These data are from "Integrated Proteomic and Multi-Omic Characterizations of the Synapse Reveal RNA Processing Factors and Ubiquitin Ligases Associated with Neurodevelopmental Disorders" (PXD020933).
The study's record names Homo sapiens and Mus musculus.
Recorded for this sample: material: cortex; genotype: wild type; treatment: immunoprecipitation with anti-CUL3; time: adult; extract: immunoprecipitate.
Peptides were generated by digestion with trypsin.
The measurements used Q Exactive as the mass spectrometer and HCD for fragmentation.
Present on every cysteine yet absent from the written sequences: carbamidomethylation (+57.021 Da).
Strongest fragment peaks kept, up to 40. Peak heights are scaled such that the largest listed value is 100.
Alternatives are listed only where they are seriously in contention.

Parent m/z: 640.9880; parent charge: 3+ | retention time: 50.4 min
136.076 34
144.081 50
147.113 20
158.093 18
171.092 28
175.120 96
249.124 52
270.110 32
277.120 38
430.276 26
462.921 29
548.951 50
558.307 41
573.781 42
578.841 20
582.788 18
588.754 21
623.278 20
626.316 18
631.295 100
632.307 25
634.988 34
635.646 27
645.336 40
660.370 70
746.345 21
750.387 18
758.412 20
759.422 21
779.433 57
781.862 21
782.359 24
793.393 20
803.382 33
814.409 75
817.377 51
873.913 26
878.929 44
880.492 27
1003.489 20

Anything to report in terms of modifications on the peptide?
Modifications to report: none.

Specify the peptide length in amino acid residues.
Residues: 16.

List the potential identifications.
- FEEEARLRDDTEAAIR 0.99

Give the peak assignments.
158.093 -> y1-NH3, 175.120 -> y1, 249.124 -> a2, 277.120 -> b2, 430.276 -> y4, 548.951 -> y14+++, 573.781 -> b9++, 631.295 -> b10++, 634.988 -> p-H2O+++, 660.370 -> y6, 746.345 -> b12++, 758.412 -> y13++, 781.862 -> b13++, 782.359 -> b13++ isotope, 814.409 -> y14-NH3++, 817.377 -> b14++, 873.913 -> b15++, 878.929 -> y15-NH3++